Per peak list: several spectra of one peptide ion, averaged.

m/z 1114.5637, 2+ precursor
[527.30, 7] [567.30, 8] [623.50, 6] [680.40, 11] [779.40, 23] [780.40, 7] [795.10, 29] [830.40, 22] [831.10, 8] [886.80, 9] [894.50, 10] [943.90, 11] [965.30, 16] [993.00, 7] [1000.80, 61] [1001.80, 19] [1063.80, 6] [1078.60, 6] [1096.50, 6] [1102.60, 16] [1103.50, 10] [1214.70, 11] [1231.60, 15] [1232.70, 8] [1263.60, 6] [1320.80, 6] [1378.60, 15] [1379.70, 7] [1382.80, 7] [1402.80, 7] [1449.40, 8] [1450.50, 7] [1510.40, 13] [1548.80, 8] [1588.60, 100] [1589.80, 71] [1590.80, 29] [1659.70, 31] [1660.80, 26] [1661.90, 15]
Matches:
#1 IDINIAPLFEHADVLMC[Carbamidomethyl]TR | 99%
Modified residues: carbamidomethylation on C17 | Theoretical neutral mass: 2227.1129 Da | Bond coverage: 13 of 18 | Taxon: Escherichia coli | Order not fixed by the main ion series: I1-D2, P7-L8, M16-R19
Explained peaks: 567.30 [y4], 680.40 [y5], 779.40 [y6], 894.50 [y7], 965.30 [y8], 1102.60 [y9], 1231.60 [y10], 1378.60 [y11], 1588.60 [y13], 795.10 [y13++], 1659.70 [y14], 830.40 [y14++], 886.80 [y15++], 943.90 [y16++], 1000.80 [y17++], 1263.60 [b11], 1548.80 [b14], 780.40 [y6 isotope], 1103.50 [y9 isotope], 1232.70 [y10 isotope], 1379.70 [y11 isotope], 1660.80 [y14 isotope]

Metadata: Source organism: Escherichia coli. Fragmentation technique: CID. Fragment tolerance: 0.5 m/z.